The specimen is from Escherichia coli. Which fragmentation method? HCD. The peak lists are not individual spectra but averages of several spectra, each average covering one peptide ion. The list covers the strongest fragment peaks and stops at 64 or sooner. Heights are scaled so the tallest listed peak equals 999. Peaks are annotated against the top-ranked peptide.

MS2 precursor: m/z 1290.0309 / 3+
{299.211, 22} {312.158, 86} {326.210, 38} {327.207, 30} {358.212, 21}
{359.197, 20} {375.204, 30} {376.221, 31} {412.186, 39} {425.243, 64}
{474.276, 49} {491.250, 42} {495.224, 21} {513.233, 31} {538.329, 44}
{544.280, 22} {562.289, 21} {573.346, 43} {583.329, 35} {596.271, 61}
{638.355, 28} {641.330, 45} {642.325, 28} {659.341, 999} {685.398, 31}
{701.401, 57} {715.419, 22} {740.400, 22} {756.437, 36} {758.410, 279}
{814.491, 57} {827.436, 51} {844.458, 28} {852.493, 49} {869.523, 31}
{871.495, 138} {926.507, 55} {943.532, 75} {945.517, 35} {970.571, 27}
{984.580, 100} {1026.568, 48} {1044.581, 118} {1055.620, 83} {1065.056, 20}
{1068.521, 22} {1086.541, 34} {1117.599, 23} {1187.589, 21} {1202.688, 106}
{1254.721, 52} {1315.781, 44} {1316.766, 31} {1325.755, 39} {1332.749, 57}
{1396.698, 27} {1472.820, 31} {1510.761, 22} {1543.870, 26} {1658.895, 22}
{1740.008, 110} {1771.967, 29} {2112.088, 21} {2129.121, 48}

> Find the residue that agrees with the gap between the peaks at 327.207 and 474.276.
The spacing of 147.069 matches phenylalanine (F), whose residue mass is 147.068.

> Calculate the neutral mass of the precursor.
Take the m/z, subtract 1.00728, multiply what remains by 3, and you get 3867.071 Da.

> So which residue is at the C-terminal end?
K (lysine).

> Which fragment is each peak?
376.221: y3, 491.250: y4, 562.289: y5, 659.341: y6, 758.410: y7, 871.495: y8, 984.580: y9, 1055.620: y10, 1202.688: y11, 1315.781: y12, 1740.008: y16, 327.207: b4, 474.276: b5, 573.346: b6, 701.401: b7, 814.491: b8, 943.532: b9, 1044.581: b10, 1254.721: b12, 1325.755: b13, 1472.820: b14, 1658.895: b16, 1771.967: b17, 2129.121: b20, 358.212: y3-H2O, 359.197: y3-NH3, 544.280: y5-H2O, 641.330: y6-H2O, 740.400: y7-H2O, 926.507: b9-NH3, 1026.568: b10-H2O, 2112.088: b20-NH3, 299.211: a4, 312.158: int. PVD, 375.204: int. FVQ, 412.186: int. PADQ, 425.243: int. PVDL, 513.233: int. PADQT, 538.329: int. PVDLL, 685.398: int. PVDLLF, 642.325: y6-H2O isotope, 1316.766: y12 isotope

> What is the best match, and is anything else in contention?
AVGVFVQLETPIAFDAIDNQPVDLLFALLVPADQTK [very high]

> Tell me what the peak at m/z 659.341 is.
m/z: 659.341 | Ion: y6 | Description: the last 6 residues (PADQTK), charge 1+

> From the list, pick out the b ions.
b4, b5, b6, b7, b8, b9, b10, b12, b13, b14, b16, b17 and b20.